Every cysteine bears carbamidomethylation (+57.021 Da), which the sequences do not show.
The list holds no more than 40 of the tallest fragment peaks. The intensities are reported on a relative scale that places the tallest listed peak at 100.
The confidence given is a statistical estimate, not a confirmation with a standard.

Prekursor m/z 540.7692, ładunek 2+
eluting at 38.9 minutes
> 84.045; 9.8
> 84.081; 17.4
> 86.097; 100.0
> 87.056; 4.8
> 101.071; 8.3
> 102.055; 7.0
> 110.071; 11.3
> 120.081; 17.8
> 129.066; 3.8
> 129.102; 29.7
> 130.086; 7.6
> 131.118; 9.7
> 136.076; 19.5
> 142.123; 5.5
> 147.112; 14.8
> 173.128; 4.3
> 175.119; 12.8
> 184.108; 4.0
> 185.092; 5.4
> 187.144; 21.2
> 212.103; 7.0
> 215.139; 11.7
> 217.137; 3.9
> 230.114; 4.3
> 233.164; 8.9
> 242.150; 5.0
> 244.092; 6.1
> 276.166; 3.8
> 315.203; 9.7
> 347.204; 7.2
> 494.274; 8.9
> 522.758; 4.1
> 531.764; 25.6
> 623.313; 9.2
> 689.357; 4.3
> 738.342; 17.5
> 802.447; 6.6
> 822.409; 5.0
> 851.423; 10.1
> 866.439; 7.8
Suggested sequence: QTIDEFATR (99%)
PTMs: none
Calculated monoisotopic mass: 1079.5247 Da
Precursor mass error: -0.8 ppm
Protein match: Nuclear respiratory factor 1 NLS/DNA-binding dimerisation domain-containing protein (100123022, A0A7M7QVH0)
Position in protein: 102-110
Neutral mass: 1079.524 Da
Assigned peaks:
| m/z | ion |
|---|---|
| 175.12 | y1 |
| 276.17 | y2 |
| 347.20 | y3 |
| 494.27 | y4 |
| 623.31 | y5 |
| 738.34 | y6 |
| 851.42 | y7 |
| 230.11 | b2 |
| 212.10 | b2-H2O |
| 101.07 | a1 |
| 315.20 | a3 |
| 531.76 | prec-H2O++ |
| 187.14 | internal-TI-CO |
| 215.14 | internal-TI |
| 84.05 | E-H2O immonium |
| 86.10 | L/I immonium |
| 102.06 | E immonium |
| 120.08 | F immonium |

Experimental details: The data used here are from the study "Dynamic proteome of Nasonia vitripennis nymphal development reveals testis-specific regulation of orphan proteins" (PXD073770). The sample was taken from Nasonia vitripennis. Protease used: trypsin. The data come from Q Exactive HF.